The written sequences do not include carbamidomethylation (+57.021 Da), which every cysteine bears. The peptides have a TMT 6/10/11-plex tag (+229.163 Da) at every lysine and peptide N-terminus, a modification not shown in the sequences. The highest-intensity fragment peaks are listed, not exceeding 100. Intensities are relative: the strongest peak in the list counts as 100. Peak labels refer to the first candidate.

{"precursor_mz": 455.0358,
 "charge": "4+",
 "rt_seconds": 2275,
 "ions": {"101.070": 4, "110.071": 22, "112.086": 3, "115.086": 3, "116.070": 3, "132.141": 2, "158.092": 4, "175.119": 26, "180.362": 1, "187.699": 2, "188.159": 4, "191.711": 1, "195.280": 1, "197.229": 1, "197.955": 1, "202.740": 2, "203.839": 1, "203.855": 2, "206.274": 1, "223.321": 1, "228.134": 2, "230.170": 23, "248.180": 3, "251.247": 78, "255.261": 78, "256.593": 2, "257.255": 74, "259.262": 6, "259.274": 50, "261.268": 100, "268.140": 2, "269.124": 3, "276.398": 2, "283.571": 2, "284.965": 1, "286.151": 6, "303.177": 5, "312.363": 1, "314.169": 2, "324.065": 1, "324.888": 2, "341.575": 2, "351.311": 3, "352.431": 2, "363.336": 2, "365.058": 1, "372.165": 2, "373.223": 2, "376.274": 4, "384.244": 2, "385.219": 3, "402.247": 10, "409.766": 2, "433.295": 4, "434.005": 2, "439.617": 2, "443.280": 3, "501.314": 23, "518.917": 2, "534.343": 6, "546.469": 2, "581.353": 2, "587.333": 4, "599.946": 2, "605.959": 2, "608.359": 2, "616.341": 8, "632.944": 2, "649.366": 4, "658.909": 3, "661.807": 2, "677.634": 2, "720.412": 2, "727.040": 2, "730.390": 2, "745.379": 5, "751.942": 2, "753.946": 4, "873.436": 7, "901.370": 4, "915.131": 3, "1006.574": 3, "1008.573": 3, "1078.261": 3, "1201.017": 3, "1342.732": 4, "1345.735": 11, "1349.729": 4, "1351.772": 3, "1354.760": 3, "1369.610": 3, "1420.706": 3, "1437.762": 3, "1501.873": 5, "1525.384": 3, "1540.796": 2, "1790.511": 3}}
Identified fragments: 175.119 is y1; 303.177 is y2; 402.247 is y3; 501.314 is y4; 616.341 is y5; 745.379 is y6; 873.436 is y7; 658.909 is b5(2+); 158.092 is y1-17; 286.151 is y2-17; 385.219 is y3-17; 101.070 is imm. Q; 112.086 is imm. R-17; 230.170 is tag ion
Likeliest peptide: KKQEDVVQR (probable, 90%)
Mods: only the fixed ones | Molecular formula: C71[13C]12H144N19[15N]3O22 | Theoretical neutral mass: 1816.1139 Da | Error: +0.1 ppm | Share of listed intensity explained: 18% | Bonds covered: 7 of 8 | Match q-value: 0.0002 | Source protein: Spectrin alpha (MGAL_10B045158, A0A8B6D810) | Position in protein: 766-774 | Organism: Mytilus galloprovincialis | Precursor neutral mass: 1816.114 Da

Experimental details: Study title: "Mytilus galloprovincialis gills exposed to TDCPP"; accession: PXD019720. Sample source (organism): Mytilus galloprovincialis. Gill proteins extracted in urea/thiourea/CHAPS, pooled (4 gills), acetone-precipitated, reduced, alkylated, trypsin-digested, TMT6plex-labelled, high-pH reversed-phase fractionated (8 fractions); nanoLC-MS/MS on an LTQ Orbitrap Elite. Experimental condition: run type: fraction series; material: gills; mixed conditions: control, solvent control (acetone) and TDCPP 10 µg/L at 7 and 28 days; extract: high pH reversed-phase peptide fraction; fraction: fraction 6. Digested with trypsin. The measurements were made on LTQ Orbitrap Elite.